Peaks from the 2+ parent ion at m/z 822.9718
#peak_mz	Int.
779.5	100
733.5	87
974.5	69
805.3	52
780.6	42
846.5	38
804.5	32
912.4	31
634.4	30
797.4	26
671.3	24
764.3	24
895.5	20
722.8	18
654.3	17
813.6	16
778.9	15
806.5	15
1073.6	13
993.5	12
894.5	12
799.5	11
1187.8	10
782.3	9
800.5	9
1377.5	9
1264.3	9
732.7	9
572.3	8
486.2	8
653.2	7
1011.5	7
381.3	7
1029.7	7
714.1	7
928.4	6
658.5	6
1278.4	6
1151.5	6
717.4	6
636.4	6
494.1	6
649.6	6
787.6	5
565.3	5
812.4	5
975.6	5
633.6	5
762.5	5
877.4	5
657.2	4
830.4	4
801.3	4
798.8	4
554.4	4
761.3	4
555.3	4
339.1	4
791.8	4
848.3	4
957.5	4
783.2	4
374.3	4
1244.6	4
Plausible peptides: {"SLEQNVQLPAALLSR[Label:13C(6)]": "99%"}
Mods: a heavy SILAC label on R15
Molecular formula: C65[13C]6H123N21O23
Monoisotopic mass: 1643.9302 Da
Mass error: -0.7 ppm
Share of listed intensity explained: 56%
Cleavages seen: 13 of 14
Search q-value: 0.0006
Protein: DNA replication licensing factor MCM7 (Mcm7, Q61881)
Location: 500-514
Species: Mus musculus
Observed mass: 1643.929 Da
Order taken from the database: S14-R15
Annotated peaks: y3 = 381.3; y4 = 494.1; y5 = 565.3; y6 = 636.4; y7 = 733.5; y8 = 846.5; y9 = 974.5; y10 = 1073.6; y11 = 1187.8; y12^2 = 658.5; y13^2 = 722.8; y14^2 = 779.5; b5 = 572.3; b6 = 671.3; b7 = 799.5; b8 = 912.4; b11 = 1151.5; b13 = 1377.5; y9-NH3 = 957.5; b6-H2O = 653.2; b6-NH3 = 654.3; b7-NH3 = 782.3; b8-H2O = 894.5; b8-NH3 = 895.5; b7-NH3+i = 783.2; y9+i = 975.6

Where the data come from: Taxon: Mus musculus. Sample conditions: strain: TtT/GF; material: cultured cells; silac mix: vehicle (light) and TGFβ (heavy); fraction: fraction 10. Peptides were produced with trypsin as the protease. Instrument of acquisition: LTQ Orbitrap. The fragment scans are low resolution (about ±0.5 m/z).